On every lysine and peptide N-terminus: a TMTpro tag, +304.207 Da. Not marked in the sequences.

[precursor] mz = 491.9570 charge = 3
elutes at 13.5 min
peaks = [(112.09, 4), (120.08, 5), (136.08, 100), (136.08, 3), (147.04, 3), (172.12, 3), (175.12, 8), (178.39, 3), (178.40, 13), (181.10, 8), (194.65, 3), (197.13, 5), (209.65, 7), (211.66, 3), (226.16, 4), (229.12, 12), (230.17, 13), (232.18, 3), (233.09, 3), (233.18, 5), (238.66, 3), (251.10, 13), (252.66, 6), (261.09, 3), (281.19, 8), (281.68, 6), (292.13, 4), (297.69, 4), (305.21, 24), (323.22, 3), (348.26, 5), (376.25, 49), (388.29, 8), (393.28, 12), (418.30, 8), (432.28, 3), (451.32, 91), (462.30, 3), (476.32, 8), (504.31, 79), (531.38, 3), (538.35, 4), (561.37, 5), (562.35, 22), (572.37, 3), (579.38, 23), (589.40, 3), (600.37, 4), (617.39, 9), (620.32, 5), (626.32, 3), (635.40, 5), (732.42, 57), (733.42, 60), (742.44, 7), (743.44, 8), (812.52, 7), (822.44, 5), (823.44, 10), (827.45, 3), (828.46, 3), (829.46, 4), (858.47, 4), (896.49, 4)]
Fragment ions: 451.32 = y1, 226.16 = y1++, 579.38 = y2, 742.44 = y3, 376.25 = b1, 504.31 = b2, 617.39 = b3, 732.42 = b4, 561.37 = y2-H2O, 562.35 = y2-NH3, 281.68 = y2-NH3++, 600.37 = b3-NH3, 348.26 = a1, 476.32 = a2, 589.40 = a3, 229.12 = LD internal, 292.13 = YQ internal, 136.08 = imm(Y), 305.21 = whole tag
ID: AQLDYQK
Assignment confidence: 99%
Calculated monoisotopic mass: 1472.8484 Da
Intensity explained: 64%
Cleavages seen: 6 of 6
Protein match: S-adenosylmethionine synthase 1 (SAM1, P10659)
Position in protein: 62-68
Taxon: Saccharomyces cerevisiae
Residues the ladder does not order: none

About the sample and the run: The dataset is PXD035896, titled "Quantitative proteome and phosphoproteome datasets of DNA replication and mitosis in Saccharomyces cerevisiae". Material from Saccharomyces cerevisiae was analysed. Protease used: trypsin. Fragmentation by HCD.